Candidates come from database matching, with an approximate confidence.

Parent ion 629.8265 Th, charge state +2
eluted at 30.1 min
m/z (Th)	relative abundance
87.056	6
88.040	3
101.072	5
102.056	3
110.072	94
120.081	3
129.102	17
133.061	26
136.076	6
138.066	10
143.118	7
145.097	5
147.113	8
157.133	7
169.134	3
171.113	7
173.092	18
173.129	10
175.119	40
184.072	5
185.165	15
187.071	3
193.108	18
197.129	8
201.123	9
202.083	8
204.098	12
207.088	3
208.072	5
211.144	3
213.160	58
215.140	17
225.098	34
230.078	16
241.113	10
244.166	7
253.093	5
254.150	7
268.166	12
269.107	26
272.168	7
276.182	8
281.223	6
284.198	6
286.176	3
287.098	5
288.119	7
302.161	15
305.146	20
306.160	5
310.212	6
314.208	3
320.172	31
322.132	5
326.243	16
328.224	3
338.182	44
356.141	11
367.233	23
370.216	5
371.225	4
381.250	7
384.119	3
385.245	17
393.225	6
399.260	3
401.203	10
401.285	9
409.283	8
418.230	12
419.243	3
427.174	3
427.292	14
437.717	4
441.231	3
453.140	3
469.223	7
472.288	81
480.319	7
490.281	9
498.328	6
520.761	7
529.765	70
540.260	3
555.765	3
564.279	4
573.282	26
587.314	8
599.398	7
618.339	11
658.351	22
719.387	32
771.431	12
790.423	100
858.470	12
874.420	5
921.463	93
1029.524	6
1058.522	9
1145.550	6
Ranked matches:
- ISHMATQALMR	very strong
PTMs: none
Formula: C52H91N17O15S2
Error: +5.0 ppm
Share of listed intensity explained: 51%
Neutral mass: 1257.638 Da
Order taken from the database: none
Assignments:
790.423 → y7
110.072 → imm(H)
921.463 → y8
529.765 → y9++
338.182 → b3
175.119 → y1
225.098 → int SH
719.387 → y6
320.172 → b3-H2O
573.282 → y10++
269.107 → int HM
173.092 → int AT
356.141 → int SHM
618.339 → y5
173.129 → a2
241.113 → int HM-CO
1058.522 → y9
201.123 → b2
490.281 → y4
520.761 → y9-H2O++
469.223 → b4
1145.550 → y10
306.160 → y2
145.097 → int AT-CO
101.072 → imm(Q)
564.279 → y10-H2O++
419.243 → y3
441.231 → a4
540.260 → b5
207.088 → int SH-H2O
427.174 → int SHMA

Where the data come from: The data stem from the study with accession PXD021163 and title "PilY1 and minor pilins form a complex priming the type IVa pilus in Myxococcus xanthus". This sample is of Myxococcus xanthus DK 1622 origin. The sample: strain: DK1622 derivative. enzyme=trypsin. Note that the instrument was Q Exactive.